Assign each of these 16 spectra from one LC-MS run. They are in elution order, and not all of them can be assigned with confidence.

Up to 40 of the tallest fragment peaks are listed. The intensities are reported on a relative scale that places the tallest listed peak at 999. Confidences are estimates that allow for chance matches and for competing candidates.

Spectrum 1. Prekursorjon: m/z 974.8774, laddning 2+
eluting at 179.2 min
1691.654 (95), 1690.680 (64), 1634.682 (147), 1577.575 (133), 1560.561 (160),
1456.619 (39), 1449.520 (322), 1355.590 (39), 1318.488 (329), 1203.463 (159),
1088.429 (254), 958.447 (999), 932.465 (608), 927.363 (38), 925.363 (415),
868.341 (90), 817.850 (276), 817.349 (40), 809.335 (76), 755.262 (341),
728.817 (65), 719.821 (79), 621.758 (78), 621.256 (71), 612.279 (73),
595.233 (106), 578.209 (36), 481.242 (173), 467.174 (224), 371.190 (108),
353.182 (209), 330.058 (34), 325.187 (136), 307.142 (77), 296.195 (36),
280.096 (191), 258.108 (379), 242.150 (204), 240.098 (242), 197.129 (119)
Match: EQIQMDDYGLC(cam)QC(cam)C(cam)K picked at isotope +1 (0.90)
Marked peaks:
240.098,b2-H2O
242.150,QI internal
258.108,b2
307.142,y2
353.182,b3-H2O
371.190,b3
467.174,y3
481.242,b4-H2O
578.209,y4-NH3
595.233,y4
612.279,b5-H2O
755.262,y5
868.341,y6
925.363,y7
1088.429,y8
1203.463,y9
1318.488,y10
1449.520,y11
1560.561,y12-NH3
1577.575,y12
1690.680,y13

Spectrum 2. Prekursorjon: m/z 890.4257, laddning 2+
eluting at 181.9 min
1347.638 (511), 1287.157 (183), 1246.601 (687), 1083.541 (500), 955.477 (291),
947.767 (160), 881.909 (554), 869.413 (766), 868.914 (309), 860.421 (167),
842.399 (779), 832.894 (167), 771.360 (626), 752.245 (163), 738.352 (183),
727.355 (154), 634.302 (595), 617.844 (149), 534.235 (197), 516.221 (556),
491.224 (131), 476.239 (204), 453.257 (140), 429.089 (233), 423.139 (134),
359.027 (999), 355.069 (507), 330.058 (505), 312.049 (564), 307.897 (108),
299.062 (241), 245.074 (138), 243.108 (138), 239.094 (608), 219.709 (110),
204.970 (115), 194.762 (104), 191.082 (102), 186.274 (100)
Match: (carb)-FNQTYQLAHGTAEEK (0.99)
Marked peaks:
191.082,b1
243.108,NQ internal
476.239,y4
516.221,b4-H2O
534.235,b4
634.302,y6
738.352,y13 2+
771.360,y7
842.399,y8
881.909,precursor-NH3 2+
955.477,y9
1083.541,y10
1246.601,y11
1347.638,y12

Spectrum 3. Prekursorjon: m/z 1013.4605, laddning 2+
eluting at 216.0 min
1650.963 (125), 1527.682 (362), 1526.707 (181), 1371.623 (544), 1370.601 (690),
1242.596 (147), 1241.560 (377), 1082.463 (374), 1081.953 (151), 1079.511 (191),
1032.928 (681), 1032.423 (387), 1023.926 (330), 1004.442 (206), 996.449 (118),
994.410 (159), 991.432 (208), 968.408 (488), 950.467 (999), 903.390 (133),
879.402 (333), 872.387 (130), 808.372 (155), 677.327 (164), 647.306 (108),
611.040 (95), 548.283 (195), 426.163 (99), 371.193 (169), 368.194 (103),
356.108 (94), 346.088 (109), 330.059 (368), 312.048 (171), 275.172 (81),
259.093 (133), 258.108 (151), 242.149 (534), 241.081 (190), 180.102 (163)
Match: IQEQ(deam)GVEYQAAMEC(cam)LQK (0.55) or IQEQGVEYQAAMEC(cam)LQK picked at isotope +1 (0.45)
Either deamidation, or the instrument picked a heavier isotope.
Marked peaks (best match):
242.149,b2
275.172,y2
371.193,b3
548.283,y4
677.327,y5
808.372,y6
879.402,y7
1004.442,precursor-H2O 2+
1241.560,y10
1370.601,y11
1526.707,y13

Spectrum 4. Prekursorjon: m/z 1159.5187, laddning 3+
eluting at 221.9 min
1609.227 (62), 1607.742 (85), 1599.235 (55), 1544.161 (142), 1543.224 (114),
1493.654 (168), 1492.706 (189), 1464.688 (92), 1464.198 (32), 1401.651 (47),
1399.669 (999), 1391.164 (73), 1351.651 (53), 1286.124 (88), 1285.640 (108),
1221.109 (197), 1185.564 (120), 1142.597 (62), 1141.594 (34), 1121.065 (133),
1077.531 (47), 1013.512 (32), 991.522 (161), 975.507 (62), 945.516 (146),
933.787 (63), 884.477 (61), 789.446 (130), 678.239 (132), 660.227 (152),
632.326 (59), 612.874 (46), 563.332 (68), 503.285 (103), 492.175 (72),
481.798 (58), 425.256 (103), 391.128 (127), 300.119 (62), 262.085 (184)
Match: TC(cam)ETGEPMEAESGDTSSEGPAQVYLPGRGPPLR picked at isotope +1 (0.90)
Marked peaks:
262.085,b2
391.128,b3
425.256,y8 2+
481.798,y9 2+
492.175,b4
563.332,y10 2+
612.874,y11 2+
660.227,b6-H2O
678.239,b6
789.446,y15 2+
991.522,y19 2+
1121.065,y22 2+
1221.109,y24 2+
1285.640,y25 2+
1391.164,y27-NH3 2+
1399.669,y27 2+
1464.198,y28 2+
1464.688,y28 2+ 13C
1492.706,y29 2+
1543.224,y30 2+
1599.235,y31-NH3 2+
1607.742,y31 2+

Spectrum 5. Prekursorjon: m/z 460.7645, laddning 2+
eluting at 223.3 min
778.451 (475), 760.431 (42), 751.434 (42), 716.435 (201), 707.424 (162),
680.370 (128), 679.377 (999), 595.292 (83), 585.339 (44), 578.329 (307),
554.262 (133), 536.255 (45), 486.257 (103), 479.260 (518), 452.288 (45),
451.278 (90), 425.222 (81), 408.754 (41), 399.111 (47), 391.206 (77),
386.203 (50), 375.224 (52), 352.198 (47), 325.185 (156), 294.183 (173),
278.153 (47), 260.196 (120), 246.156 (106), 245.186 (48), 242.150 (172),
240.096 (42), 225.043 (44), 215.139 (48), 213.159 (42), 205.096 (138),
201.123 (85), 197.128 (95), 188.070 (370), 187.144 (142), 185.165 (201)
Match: (carb)-VVTVGQFK (0.99)
Marked peaks:
201.123,VT internal
242.150,b2
294.183,y2
325.185,b3-H2O
386.203,TVGQ internal
479.260,y4
578.329,y5
679.377,y6
760.431,y7-H2O
778.451,y7

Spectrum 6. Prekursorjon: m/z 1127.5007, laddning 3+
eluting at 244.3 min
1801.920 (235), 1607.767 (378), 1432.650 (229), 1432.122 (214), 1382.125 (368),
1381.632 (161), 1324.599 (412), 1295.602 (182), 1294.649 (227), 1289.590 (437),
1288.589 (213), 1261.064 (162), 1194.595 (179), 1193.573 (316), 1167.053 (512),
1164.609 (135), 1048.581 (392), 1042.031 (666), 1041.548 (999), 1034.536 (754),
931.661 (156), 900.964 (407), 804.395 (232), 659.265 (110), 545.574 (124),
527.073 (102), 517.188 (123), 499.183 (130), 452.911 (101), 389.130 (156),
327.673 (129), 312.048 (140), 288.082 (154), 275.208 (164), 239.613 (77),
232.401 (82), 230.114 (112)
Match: DGDTQTDAGGEPDSLGQQPTDTPYEWDLDKK picked at isotope +1 (0.90)
Marked peaks:
275.208,y2
288.082,b3
389.130,b4
499.183,b5-H2O
517.188,b5
804.395,y13 2+
1167.053,y20 2+
1193.573,y9
1288.589,y23 2+
1294.649,y10
1381.632,y25 2+
1382.125,y25 2+ 13C
1432.122,y26 2+
1607.767,y13

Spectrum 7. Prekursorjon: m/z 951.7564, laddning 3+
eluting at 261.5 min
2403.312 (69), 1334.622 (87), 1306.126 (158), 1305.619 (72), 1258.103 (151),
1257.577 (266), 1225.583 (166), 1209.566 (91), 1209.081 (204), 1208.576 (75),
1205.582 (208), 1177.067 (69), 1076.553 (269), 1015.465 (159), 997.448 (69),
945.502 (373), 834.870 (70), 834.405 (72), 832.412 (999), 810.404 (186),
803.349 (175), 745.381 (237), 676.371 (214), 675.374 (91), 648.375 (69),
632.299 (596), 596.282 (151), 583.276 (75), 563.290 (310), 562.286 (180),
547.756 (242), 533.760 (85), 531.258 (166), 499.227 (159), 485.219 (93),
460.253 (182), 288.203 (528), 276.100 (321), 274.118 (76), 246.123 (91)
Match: SWKEPC(cam)QVQSC(cam)QEEMISLGDGDIR picked at isotope +1 (0.35) or SWKEPC(cam)QVQ(deam)SC(cam)QEEMISLGDGDIR (0.30) or SWKEPC(cam)QVQSC(cam)Q(deam)EEMISLGDGDIR (0.25)
Marked peaks (best match):
246.123,a2
274.118,b2
288.203,y2
460.253,y4
485.219,PC(cam)QV internal
499.227,b8-H2O 2+
531.258,b4
632.299,y6
745.381,y7
803.349,y14-NH3 2+
832.412,y8
945.502,y9
997.448,b8-H2O
1015.465,b8
1076.553,y10
1205.582,y11
1334.622,y12

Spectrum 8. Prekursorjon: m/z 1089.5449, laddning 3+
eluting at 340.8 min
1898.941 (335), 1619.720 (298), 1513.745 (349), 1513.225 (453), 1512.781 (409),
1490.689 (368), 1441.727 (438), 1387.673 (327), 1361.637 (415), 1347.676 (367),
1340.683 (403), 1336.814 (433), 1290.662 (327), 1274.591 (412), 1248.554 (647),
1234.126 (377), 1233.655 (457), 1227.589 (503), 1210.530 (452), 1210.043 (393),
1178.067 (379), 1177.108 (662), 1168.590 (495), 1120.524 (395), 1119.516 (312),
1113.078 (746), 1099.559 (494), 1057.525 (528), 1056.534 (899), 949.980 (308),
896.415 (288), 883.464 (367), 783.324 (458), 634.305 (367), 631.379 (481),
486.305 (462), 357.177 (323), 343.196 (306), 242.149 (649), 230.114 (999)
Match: LQDSQNNLQINVSELQTLQSEHDTLLER picked at isotope +1 (0.70) or LQDSQ(deam)NNLQINVSELQTLQSEHDTLLER (0.10) or LQDSQN(deam)NLQINVSELQTLQSEHDTLLER (0.05)
Marked peaks (best match):
230.114,QT internal
242.149,b2
343.196,LQT internal
357.177,b3
631.379,y5
783.324,b7-NH3
883.464,y7
896.415,b8-NH3
949.980,y16 2+
1056.534,y18 2+
1113.078,y19 2+
1168.590,y20-NH3 2+
1177.108,y20 2+
1227.589,y10
1233.655,y21 2+
1290.662,y22 2+
1340.683,y11
1347.676,y23 2+
1441.727,y12
1898.941,y16

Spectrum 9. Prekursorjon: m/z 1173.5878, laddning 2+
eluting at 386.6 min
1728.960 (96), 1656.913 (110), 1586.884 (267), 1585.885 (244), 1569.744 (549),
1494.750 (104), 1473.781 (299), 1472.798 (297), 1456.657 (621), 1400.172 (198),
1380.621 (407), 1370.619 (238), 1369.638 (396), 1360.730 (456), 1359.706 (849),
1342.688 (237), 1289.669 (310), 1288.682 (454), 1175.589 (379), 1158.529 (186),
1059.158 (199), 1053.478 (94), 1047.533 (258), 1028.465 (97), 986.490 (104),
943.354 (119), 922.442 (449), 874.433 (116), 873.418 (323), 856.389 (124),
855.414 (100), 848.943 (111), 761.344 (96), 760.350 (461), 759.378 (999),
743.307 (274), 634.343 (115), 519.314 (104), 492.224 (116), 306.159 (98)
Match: NLC(cam)TEAALLALQENGLDATTVK picked at isotope +1 (0.90)
Marked peaks:
519.314,y5
634.343,y6
743.307,b7-NH3
855.414,b8-H2O
856.389,b8-NH3
873.418,b8
986.490,b9
1047.533,y10
1175.589,y11
1288.682,y12
1342.688,y13-NH3
1359.706,y13
1472.798,y14
1585.885,y15
1586.884,y15 13C
1656.913,y16

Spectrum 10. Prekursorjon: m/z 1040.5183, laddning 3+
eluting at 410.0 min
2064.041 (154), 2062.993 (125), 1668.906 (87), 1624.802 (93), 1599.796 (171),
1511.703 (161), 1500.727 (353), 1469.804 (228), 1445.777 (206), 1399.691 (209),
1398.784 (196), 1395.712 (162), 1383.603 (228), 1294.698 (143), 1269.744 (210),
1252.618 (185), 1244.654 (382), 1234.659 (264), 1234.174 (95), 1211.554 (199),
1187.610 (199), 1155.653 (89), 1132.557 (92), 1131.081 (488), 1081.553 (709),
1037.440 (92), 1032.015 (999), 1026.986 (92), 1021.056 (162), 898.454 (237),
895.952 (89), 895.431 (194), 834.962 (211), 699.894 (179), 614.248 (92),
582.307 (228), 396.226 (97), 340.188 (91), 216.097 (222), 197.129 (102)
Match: NTDSDVNLVVPLEVIKGDHEFTDYMIR (0.90)
Marked peaks:
197.129,VP internal
216.097,b2
340.188,PLE internal
582.307,y4
614.248,b6-H2O
1032.015,y17 2+
1081.553,y18 2+
1131.081,y19 2+
1187.610,y20 2+
1211.554,y9
1244.654,y21 2+
1383.603,y11
1511.703,y12
1624.802,y13
2062.993,y17

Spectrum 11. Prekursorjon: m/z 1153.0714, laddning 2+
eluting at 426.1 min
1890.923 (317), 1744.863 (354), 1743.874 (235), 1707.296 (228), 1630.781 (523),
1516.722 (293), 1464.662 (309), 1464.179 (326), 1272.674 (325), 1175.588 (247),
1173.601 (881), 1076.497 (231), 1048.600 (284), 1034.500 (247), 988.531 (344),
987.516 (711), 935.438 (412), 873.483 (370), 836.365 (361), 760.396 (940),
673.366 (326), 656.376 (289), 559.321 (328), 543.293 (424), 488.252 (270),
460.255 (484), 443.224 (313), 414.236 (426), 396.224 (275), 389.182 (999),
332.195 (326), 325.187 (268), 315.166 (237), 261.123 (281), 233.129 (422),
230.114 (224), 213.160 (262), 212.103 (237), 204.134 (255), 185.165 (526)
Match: GATLAFLNDEVWNLSNVQQGK picked at isotope +1 (0.90)
Marked peaks:
204.134,y2
212.103,b3-H2O
230.114,b3
315.166,y3-NH3
325.187,b4-H2O
332.195,y3
396.224,b5-H2O
414.236,b5
443.224,y4-NH3
460.255,y4
543.293,b6-H2O
559.321,y5
656.376,b7-H2O
673.366,y6
760.396,y7
873.483,y8
987.516,y9
1173.601,y10
1272.674,y11
1516.722,y13
1630.781,y14
1743.874,y15
1744.863,y15 13C
1890.923,y16

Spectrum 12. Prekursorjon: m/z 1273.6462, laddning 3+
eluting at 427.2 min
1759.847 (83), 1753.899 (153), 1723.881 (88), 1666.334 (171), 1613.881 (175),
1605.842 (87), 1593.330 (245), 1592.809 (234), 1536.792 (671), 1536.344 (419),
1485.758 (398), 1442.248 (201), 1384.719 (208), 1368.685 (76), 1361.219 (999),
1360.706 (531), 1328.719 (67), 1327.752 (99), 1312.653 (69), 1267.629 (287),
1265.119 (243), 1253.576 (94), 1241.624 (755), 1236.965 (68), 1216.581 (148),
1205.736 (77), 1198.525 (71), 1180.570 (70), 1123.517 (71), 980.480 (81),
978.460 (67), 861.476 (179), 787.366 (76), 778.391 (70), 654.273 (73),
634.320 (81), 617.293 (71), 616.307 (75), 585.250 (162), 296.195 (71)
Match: TATVNFITSYPGSSYIFVQESPTPQ(deam)IKPEYLALR (0.55)
Marked peaks:
616.307,b6-H2O
617.293,b6-NH3
634.320,b6
861.476,y7
1267.629,precursor-H2O 3+
1361.219,y24 2+
1536.792,y27 2+
1592.809,b29 2+
1593.330,y28 2+
1613.881,y14
1723.881,y30 2+

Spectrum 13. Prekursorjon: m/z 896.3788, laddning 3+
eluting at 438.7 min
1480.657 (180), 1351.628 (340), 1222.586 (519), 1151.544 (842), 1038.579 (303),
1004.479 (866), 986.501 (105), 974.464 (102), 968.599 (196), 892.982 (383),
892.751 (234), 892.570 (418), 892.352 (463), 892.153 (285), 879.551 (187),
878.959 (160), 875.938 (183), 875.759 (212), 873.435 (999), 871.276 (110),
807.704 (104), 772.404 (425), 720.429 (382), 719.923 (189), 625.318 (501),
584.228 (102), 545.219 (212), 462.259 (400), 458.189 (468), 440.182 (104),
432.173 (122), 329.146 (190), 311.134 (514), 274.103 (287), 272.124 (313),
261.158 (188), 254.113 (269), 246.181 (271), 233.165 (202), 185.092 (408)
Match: (carb)-AASGESGTSGGGGSTEEAFMTFYSEVK (0.90)
Marked peaks:
246.181,y2
274.103,SGE internal
462.259,y4
625.318,y5
873.435,y7
1004.479,y8
1151.544,y9
1222.586,y10
1351.628,y11
1480.657,y12

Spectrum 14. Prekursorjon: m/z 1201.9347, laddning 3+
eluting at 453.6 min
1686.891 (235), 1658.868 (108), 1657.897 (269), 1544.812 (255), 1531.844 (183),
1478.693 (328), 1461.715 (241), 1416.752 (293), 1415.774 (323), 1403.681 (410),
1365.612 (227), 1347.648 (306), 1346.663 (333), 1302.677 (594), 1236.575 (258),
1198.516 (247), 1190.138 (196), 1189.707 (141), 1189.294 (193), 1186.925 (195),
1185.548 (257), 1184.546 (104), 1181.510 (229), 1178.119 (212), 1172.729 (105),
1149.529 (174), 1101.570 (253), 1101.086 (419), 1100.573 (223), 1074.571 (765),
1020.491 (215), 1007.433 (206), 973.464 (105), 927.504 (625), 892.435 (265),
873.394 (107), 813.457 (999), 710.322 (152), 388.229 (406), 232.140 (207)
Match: LNSKPQDLTDAYGPPSNFLEIDIFNPQTVGVGR picked at isotope +1 (0.85) or LNSKPQDLTDAYGPPSN(deam)FLEIDIFNPQTVGVGR (0.05)
Marked peaks (best match):
232.140,y2
388.229,y4
813.457,y8
927.504,y9
973.464,b18 2+
1074.571,y10
1100.573,y20 2+
1302.677,y12
1346.663,b12
1403.681,b13
1415.774,y13
1544.812,y14
1657.897,y15

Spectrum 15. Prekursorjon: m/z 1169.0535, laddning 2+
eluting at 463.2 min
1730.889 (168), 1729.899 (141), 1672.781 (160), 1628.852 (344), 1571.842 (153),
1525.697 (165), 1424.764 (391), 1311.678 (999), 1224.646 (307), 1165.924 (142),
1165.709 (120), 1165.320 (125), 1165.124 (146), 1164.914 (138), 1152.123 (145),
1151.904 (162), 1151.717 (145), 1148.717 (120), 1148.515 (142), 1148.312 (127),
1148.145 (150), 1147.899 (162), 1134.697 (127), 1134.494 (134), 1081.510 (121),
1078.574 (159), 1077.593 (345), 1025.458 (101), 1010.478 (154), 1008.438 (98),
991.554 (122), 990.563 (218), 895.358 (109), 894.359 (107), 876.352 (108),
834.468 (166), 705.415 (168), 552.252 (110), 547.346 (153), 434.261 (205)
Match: SSSNSGSTGFISFSGVESALSSLK picked at isotope +1 (0.90)
Marked peaks:
434.261,y4
547.346,y5
705.415,y7
834.468,y8
894.359,b10-H2O
895.358,b10-H2O 13C
1008.438,b11-NH3
1025.458,b11
1224.646,y12
1311.678,y13
1424.764,y14
1571.842,y15
1628.852,y16
1729.899,y17
1730.889,y17 13C

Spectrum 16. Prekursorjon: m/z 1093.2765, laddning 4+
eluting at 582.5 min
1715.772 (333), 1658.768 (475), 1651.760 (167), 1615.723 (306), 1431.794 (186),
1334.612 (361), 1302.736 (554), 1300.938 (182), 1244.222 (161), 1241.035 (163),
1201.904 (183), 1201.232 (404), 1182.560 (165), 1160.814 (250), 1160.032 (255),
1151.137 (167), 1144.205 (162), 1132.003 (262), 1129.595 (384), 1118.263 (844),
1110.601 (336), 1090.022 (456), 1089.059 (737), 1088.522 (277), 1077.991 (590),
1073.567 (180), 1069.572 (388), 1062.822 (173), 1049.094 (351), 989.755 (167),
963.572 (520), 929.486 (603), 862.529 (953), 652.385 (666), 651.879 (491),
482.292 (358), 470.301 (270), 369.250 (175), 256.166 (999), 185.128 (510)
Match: ALALTGNQGIEAAMDWLMEHEDDPDVDEPLETPLGHILGR picked at isotope +1 (0.65) or ALALTGN(deam)QGIEAAMDWLMEHEDDPDVDEPLETPLGHILGR (0.15) or ALALTGNQ(deam)GIEAAMDWLMEHEDDPDVDEPLETPLGHILGR (0.10)
Marked peaks (best match):
185.128,b2
256.166,b3
369.250,b4
470.301,b5
482.292,y9 2+
651.879,y12 2+
652.385,y6
862.529,y8
929.486,y17 2+
963.572,y9
1088.522,precursor-H2O 4+
1144.205,y30 3+
1302.736,y12
1431.794,y13
1615.723,y28 2+
1715.772,y30 2+

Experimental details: The analysed material came from Homo sapiens. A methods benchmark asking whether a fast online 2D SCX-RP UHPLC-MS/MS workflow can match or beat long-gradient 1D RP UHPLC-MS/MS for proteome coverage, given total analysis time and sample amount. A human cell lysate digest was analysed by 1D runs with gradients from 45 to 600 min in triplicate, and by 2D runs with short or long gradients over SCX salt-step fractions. Enzymatic digestion was performed using trypsin. Fragmented using HCD.